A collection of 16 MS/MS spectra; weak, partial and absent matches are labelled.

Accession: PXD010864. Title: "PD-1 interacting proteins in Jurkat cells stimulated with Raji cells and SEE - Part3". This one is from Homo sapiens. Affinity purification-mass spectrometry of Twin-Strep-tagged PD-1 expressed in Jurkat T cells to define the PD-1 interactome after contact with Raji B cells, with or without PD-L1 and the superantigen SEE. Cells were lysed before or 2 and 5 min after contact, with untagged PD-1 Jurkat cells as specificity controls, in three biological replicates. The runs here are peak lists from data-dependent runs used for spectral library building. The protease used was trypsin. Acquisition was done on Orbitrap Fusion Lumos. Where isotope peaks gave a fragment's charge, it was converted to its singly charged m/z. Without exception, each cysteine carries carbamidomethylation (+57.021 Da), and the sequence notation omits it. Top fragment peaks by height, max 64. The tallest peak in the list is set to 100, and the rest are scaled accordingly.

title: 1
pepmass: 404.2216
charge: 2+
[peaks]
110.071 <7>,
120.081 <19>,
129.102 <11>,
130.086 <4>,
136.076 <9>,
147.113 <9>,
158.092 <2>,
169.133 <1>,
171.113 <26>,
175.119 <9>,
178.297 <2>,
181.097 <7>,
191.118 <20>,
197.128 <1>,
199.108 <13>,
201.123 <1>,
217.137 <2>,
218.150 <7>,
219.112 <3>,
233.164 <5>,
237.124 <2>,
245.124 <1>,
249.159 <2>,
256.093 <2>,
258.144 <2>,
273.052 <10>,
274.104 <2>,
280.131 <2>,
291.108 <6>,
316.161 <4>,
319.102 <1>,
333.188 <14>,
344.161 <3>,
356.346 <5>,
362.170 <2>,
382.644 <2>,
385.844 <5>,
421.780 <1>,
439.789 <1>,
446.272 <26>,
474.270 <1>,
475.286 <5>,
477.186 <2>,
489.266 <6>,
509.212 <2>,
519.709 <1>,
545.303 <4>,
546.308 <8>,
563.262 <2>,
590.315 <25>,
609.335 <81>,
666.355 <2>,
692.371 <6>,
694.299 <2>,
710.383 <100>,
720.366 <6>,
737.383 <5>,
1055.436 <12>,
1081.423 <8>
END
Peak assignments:
  175.12 y1
  333.19 y3
  446.27 y4
  609.34 y5
  710.38 y6
  199.11 b2
  362.17 b3
  158.09 y1-NH3
  245.12 y2-NH3
  316.16 y3-NH3
  692.37 y6-H2O
  181.10 b2-H2O
  344.16 b3-H2O
  171.11 a2
  136.08 imm Y
Call: PTYLASR (99%)

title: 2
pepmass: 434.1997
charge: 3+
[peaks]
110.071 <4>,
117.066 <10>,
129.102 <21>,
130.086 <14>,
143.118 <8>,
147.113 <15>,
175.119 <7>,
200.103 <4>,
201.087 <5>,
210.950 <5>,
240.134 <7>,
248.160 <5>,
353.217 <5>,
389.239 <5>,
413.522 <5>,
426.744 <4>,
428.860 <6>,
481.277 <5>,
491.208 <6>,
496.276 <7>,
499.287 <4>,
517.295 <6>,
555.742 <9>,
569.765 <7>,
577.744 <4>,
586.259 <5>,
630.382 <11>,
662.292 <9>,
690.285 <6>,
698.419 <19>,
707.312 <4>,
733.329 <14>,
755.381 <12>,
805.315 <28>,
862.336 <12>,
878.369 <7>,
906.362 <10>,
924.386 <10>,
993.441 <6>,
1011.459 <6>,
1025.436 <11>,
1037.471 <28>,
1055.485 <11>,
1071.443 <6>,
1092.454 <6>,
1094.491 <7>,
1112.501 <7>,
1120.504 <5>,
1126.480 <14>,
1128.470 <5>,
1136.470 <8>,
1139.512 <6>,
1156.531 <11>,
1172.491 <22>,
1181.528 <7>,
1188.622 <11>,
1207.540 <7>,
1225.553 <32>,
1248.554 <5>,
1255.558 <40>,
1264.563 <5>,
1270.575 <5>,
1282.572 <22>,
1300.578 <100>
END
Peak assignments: no assignments
Call: unidentified

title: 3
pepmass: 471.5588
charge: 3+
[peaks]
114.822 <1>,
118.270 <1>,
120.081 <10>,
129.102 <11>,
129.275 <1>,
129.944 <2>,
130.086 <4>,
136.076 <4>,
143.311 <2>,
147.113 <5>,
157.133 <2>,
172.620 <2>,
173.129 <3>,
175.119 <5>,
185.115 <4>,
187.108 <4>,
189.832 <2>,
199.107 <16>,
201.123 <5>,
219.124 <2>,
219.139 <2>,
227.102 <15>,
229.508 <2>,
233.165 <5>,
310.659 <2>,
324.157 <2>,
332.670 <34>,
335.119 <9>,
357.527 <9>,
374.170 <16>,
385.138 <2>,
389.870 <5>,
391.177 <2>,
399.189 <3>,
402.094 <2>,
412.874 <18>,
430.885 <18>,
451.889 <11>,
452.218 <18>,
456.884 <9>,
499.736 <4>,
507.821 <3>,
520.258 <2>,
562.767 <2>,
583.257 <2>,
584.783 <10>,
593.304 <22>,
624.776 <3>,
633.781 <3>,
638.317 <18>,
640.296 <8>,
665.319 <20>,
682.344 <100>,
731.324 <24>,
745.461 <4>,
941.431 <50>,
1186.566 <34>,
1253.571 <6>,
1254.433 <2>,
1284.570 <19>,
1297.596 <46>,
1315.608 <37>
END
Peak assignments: no assignments
Call: no confident match

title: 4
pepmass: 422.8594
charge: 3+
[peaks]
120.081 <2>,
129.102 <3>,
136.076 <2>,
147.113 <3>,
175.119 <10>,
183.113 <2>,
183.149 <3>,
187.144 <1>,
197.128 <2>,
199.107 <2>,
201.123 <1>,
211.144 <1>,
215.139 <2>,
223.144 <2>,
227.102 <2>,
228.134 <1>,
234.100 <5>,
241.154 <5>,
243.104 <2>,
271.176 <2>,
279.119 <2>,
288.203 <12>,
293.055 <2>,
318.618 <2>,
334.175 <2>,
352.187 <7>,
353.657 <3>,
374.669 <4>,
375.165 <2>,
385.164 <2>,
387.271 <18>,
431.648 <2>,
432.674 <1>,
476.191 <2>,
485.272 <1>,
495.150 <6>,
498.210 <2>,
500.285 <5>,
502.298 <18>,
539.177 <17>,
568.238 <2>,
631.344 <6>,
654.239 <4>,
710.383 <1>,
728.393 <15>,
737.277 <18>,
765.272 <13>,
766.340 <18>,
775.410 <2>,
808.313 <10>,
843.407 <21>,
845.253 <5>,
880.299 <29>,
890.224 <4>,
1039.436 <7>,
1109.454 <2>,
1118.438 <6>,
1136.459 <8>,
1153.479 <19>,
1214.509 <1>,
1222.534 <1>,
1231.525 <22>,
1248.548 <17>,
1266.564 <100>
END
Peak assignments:
  175.12 y1
  288.20 y2
  387.27 y3
  502.30 y4
  631.34 y5
  728.39 y6
  1039.44 y9
  1153.48 y10
  385.16 y10+++
  228.13 b2
  539.18 b5
  765.27 b7
  880.30 b8
  271.18 y2-NH3
  485.27 y4-NH3
  710.38 y6-H2O
  432.67 y7-NH3++
  1136.46 y10-NH3
  568.24 y10-H2O++
  737.28 a7
  1266.56 precursor
Call: LNGTDPEDVIR plus a calcium ion in place of two protons (+37.947 Da), site not determined (90%)

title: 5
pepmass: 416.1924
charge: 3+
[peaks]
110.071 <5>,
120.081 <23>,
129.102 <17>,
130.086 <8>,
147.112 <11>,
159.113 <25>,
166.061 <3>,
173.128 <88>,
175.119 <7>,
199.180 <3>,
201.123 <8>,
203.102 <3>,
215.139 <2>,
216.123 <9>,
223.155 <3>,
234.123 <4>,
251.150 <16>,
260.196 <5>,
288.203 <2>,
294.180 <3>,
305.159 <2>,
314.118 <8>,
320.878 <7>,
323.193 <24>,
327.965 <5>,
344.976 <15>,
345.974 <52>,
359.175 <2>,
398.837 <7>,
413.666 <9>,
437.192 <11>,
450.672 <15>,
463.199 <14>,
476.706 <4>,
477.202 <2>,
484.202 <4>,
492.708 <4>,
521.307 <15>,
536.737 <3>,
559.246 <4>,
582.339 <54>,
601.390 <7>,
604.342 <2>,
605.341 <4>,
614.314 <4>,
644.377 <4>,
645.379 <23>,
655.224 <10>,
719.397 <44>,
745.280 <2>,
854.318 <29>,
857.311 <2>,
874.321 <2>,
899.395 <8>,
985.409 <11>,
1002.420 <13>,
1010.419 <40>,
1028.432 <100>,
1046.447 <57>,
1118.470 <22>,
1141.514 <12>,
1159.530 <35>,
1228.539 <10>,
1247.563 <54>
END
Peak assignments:
  147.11 y1
  294.18 y2
  521.31 y4
  1046.45 y9
  1159.53 y10
  201.12 b2
  655.22 b6
  854.32 b8
  129.10 y1-H2O
  130.09 y1-NH3
  1028.43 y9-H2O
  1141.51 y10-H2O
  173.13 a2
  120.08 imm F
Call: SLEGTEAQVFK, carrying a calcium ion in place of two protons (+37.947 Da) at an undetermined site (90%)

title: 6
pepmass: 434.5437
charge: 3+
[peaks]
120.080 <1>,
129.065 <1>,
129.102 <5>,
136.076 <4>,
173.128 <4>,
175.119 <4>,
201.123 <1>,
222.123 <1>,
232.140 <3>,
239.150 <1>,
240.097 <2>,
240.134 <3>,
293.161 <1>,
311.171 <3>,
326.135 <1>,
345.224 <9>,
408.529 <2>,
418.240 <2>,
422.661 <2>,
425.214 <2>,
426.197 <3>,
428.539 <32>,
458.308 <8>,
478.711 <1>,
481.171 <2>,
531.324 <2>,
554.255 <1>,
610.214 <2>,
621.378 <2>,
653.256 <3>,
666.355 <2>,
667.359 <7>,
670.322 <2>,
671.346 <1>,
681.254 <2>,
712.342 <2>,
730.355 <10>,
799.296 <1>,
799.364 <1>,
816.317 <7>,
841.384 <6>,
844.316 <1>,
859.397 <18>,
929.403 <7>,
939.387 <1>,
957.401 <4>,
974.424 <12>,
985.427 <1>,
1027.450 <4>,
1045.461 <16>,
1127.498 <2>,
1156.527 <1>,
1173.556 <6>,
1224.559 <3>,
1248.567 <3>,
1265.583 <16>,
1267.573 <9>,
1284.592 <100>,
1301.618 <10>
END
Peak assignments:
  175.12 y1
  232.14 y2
  345.22 y3
  458.31 y4
  859.40 y7
  974.42 y8
  1045.46 y9
  1173.56 y10
  610.21 b5
  681.25 b6
  844.32 b7
  422.66 b7++
  957.40 b8
  1127.50 b10
  841.38 y7-H2O
  478.71 y8-H2O++
  1027.45 y9-H2O
  1156.53 y10-NH3
  239.15 b2-H2O
  240.13 b2-NH3
  120.08 b2-H2O++
  311.17 b3-NH3
  425.21 b4-H2O
  426.20 b4-NH3
  939.39 b8-H2O
  653.26 a6
  816.32 a7
  929.40 a8
  428.54 precursor-H2O+++
  1301.62 precursor
  136.08 imm Y
Call: QKADEAYLIGR with a calcium ion in place of two protons (+37.947 Da); the site is not settled (90%)

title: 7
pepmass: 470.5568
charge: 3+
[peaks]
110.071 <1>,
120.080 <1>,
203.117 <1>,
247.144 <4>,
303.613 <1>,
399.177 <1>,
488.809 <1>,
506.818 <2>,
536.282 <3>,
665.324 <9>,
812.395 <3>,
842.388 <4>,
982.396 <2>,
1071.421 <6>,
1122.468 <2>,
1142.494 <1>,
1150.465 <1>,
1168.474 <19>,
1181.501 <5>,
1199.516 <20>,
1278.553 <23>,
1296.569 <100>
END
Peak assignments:
  1142.49 y10
  1199.52 y11
  1296.57 y12
  1181.50 y11-H2O
  1278.55 y12-H2O
Call: LPGGNEIGMVAWK plus a calcium ion in place of two protons (+37.947 Da), site not determined (30%)

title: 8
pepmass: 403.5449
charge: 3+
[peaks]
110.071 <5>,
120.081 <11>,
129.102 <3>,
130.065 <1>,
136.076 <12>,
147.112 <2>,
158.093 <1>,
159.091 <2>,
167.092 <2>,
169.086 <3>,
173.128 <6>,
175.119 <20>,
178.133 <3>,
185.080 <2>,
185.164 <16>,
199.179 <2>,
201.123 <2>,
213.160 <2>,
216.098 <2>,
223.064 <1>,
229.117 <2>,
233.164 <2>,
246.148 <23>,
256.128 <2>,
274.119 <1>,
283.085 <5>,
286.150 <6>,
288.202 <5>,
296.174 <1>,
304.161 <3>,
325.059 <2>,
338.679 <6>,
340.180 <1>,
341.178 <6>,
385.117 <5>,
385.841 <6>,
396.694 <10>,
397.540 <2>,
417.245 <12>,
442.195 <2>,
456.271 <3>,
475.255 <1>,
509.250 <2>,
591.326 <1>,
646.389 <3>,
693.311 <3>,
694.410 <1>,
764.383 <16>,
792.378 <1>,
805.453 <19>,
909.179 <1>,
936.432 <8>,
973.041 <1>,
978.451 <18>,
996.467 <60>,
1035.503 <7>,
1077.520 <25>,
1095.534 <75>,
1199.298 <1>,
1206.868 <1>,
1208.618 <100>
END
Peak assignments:
  175.12 y1
  304.16 y2
  417.25 y3
  442.20 y7++
  996.47 y8
  1095.53 y9
  213.16 b2
  792.38 b7
  158.09 y1-NH3
  286.15 y2-H2O
  978.45 y8-H2O
  1077.52 y9-H2O
  185.16 a2
  764.38 a7
  397.54 precursor-H2O+++
  1208.62 precursor
Call: LVILEGELER with a calcium ion in place of two protons (+37.947 Da) (unlocalised) (90%)

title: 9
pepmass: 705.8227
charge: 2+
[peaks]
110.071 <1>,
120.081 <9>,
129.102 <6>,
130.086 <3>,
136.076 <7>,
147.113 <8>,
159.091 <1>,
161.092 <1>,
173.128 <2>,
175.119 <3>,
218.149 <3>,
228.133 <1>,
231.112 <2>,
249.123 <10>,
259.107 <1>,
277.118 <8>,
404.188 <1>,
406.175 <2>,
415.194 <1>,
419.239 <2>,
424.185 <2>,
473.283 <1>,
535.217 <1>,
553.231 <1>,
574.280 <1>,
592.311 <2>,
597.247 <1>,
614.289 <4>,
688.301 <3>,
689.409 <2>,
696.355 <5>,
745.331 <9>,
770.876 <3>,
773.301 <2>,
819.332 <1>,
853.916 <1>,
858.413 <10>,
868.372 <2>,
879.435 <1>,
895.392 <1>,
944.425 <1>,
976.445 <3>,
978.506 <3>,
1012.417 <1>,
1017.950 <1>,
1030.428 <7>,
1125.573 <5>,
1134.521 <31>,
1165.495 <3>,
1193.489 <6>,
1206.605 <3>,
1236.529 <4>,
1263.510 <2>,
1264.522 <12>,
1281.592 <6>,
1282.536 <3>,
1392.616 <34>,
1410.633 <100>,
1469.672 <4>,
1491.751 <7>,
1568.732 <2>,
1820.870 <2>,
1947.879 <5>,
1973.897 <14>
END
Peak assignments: no assignments
Call: unidentified

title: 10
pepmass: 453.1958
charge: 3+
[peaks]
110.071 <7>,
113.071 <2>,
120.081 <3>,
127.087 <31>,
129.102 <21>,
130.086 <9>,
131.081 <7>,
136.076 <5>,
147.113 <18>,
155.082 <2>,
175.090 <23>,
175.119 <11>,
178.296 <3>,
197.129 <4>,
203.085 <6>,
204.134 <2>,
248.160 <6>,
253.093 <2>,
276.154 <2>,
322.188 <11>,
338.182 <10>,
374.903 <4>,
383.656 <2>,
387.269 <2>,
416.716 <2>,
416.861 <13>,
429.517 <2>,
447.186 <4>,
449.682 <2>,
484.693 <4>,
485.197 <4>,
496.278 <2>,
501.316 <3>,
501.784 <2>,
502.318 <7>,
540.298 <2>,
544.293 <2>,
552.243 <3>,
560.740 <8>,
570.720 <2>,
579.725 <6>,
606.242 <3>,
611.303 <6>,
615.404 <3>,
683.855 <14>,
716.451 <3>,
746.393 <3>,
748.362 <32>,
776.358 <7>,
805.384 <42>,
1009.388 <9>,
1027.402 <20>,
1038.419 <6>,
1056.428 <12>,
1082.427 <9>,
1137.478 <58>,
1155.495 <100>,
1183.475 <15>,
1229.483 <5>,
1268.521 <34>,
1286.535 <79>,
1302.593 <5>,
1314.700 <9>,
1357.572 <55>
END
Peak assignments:
  147.11 y1
  276.15 y2
  485.20 y8++
  1056.43 y9
  1155.50 y10
  1286.54 y11
  429.52 y11+++
  203.09 b2
  1082.43 b10
  129.10 y1-H2O
  130.09 y1-NH3
  383.66 y6-H2O++
  1038.42 y9-H2O
  1137.48 y10-H2O
  1268.52 y11-H2O
  175.09 a2
  447.19 precursor-H2O+++
  1357.57 precursor
Call: AMVSNAQLDNEK and a calcium ion in place of two protons (+37.947 Da), position not fixed by the fragments (90%)

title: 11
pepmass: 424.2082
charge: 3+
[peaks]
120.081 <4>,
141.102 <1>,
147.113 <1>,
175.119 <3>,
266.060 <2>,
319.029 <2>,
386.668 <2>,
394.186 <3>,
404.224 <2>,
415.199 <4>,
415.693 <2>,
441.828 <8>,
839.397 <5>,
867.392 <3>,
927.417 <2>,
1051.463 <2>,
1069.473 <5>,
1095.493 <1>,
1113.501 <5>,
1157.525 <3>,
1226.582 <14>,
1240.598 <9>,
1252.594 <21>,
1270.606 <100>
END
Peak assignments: no assignments
Call: unidentified

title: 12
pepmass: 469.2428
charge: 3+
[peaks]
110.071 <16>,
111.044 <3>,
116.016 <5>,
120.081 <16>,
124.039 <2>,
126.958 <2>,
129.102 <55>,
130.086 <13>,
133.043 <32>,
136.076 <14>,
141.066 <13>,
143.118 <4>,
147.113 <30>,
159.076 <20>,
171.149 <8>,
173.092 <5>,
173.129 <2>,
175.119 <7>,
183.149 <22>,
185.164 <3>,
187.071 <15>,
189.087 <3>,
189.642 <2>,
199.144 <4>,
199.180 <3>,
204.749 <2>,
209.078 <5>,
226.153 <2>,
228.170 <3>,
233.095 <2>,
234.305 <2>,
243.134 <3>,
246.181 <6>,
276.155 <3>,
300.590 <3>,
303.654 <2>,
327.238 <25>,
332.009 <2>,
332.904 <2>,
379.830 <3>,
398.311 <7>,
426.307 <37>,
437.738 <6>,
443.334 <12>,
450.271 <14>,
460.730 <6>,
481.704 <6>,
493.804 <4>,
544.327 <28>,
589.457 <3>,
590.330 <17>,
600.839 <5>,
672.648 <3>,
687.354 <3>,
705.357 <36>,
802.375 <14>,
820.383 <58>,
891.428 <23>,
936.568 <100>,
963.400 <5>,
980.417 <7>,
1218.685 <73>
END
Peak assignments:
  147.11 y1
  246.18 y2
  450.27 y4
  705.36 y7
  820.38 y8
  980.42 y9
  228.17 b2
  327.24 b3
  426.31 b4
  129.10 y1-H2O
  130.09 y1-NH3
  590.33 y6-H2O
  802.38 y8-H2O
  481.70 y9-H2O++
  398.31 a4
  120.08 imm F
  133.04 imm C(cam)
Call: KVVVCDN(-nh3)GTGFVK (75%)

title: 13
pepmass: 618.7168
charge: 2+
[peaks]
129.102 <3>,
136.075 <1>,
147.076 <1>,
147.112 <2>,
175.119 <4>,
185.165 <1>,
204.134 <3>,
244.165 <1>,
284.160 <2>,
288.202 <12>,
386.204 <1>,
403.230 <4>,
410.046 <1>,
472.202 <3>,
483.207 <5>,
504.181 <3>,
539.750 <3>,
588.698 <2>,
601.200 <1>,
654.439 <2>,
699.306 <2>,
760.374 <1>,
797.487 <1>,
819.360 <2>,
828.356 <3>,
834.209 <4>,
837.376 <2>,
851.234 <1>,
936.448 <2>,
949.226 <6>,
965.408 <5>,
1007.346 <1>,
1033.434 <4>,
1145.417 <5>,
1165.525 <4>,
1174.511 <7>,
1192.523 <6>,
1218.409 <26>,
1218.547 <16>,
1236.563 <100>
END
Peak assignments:
  175.12 y1
  288.20 y2
  403.23 y3
  1007.35 y7
  504.18 y7++
  834.21 b6
  949.23 b7
  386.20 y3-NH3
  136.08 imm Y
Call: NDQCYDDIR with a calcium ion in place of two protons (+37.947 Da); the site is not settled (40%)

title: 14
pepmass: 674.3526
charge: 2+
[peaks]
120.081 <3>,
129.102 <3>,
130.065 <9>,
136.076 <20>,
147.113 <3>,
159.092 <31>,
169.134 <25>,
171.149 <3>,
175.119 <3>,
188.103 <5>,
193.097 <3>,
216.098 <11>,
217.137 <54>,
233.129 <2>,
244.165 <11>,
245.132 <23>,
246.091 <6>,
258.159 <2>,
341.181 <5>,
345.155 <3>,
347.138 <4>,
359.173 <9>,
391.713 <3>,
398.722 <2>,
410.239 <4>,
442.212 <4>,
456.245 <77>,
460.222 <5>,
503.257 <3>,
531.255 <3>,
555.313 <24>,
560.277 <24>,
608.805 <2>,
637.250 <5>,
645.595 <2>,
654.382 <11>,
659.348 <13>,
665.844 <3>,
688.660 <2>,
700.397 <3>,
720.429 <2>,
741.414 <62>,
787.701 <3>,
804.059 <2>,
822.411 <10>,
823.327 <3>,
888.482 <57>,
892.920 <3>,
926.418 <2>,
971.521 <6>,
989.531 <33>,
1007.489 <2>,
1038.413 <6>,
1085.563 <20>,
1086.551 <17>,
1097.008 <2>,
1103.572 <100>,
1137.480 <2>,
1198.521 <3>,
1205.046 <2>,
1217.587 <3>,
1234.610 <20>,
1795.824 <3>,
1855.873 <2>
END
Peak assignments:
  147.11 y1
  244.17 y2
  456.25 y4
  555.31 y5
  654.38 y6
  741.41 y7
  888.48 y8
  1103.57 y10
  1234.61 y11
  245.13 b2
  359.17 b3
  460.22 b4
  129.10 y1-H2O
  341.18 y3-H2O
  1085.56 y10-H2O
  1086.55 y10-NH3
  1217.59 y11-NH3
  608.81 y11-H2O++
  442.21 b4-H2O
  217.14 a2
  665.84 precursor-NH3++
  188.10 int. NT-CO
  216.10 int. NT
  246.09 int. MN
  347.14 int. MNT
  120.08 imm F
Call: IMNTFSVVPS(fo)PK (90%)

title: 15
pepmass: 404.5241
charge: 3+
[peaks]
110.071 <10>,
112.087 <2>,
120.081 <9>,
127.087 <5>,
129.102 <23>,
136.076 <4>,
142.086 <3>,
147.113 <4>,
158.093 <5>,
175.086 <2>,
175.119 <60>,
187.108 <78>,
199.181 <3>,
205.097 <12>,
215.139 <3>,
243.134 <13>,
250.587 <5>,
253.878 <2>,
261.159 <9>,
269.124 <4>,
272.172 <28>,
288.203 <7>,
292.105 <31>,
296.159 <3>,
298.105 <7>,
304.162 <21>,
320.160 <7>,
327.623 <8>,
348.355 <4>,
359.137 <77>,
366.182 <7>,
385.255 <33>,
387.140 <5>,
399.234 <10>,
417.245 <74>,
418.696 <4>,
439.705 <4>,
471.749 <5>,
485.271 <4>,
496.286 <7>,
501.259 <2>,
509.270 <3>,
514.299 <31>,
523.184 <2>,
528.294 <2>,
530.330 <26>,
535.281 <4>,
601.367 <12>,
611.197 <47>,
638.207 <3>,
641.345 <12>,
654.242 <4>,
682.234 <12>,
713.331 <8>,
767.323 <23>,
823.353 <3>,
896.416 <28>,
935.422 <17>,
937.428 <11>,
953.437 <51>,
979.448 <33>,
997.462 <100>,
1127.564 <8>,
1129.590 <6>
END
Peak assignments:
  175.12 y1
  304.16 y2
  417.25 y3
  530.33 y4
  601.37 y5
  896.42 y8
  997.46 y9
  366.18 y10+++
  611.20 b6
  682.23 b7
  158.09 y1-NH3
  399.23 y3-H2O
  439.71 y8-H2O++
  979.45 y9-H2O
  187.11 a2
  654.24 a7
  215.14 int. LE-CO
  243.13 int. LE
  112.09 imm R-NH3
Call: DVTGAEALLER with a calcium ion in place of two protons (+37.947 Da); the site is not settled (90%)

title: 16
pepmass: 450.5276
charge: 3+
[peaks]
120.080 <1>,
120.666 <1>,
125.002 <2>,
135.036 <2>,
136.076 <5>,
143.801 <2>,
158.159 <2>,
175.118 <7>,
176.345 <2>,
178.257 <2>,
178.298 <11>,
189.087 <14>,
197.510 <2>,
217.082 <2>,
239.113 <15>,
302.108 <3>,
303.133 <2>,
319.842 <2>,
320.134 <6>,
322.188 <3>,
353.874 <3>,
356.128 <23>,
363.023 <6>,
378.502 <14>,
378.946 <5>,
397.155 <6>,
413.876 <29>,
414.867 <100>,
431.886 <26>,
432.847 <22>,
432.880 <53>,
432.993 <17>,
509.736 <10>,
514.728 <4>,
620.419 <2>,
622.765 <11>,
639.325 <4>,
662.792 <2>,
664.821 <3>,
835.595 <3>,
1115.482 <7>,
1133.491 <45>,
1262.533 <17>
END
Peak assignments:
  175.12 y1
  322.19 y2
  639.33 y5
  509.74 y8++
  1133.49 y9
  378.50 y9+++
  1262.53 y10
  217.08 b2
  1115.48 y9-H2O
  622.77 y10-H2O++
  189.09 a2
  120.08 imm F
  136.08 imm Y
Call: SEDLLDYGPFR + a calcium ion in place of two protons (+37.947 Da) (site open) (90%)